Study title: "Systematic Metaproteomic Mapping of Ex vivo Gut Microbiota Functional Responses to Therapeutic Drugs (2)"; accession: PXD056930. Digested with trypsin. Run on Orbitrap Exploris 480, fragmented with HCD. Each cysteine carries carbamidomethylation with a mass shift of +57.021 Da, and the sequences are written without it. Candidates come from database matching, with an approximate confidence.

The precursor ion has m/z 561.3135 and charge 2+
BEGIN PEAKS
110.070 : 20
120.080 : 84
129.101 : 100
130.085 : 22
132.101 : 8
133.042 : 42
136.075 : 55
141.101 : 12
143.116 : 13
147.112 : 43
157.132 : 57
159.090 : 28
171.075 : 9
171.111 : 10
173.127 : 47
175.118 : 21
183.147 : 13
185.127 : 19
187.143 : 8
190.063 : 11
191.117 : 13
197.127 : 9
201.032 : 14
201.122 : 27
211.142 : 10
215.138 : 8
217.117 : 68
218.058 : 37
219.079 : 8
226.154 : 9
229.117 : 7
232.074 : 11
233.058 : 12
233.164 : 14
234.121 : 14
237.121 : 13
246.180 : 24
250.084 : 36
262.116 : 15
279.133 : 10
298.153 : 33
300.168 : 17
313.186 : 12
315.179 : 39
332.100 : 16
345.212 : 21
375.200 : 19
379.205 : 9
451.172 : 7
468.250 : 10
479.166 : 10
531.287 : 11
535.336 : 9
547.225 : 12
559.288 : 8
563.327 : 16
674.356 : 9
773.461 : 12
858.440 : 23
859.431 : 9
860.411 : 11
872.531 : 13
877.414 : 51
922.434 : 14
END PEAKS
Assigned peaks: {"y2 +CA": 250.084, "y5 +PLV": 559.288, "b2 +AL": 185.127, "b3 +Q": 313.186, "b5 +LH": 563.327, "b7 +PL": 773.461, "b8 +V": 872.531, "y2-H2O": 232.074, "a2": 157.132, "a5": 535.336, "immonium H": 110.070, "immonium C(cam)": 133.042}
Call: ALQLHPLVCA
Conf.: 0.55
Competing matches: AIQLHPLVCA (0.15)
These differ only by I and L, which have the same mass.
Measured neutral mass: 1120.612 Da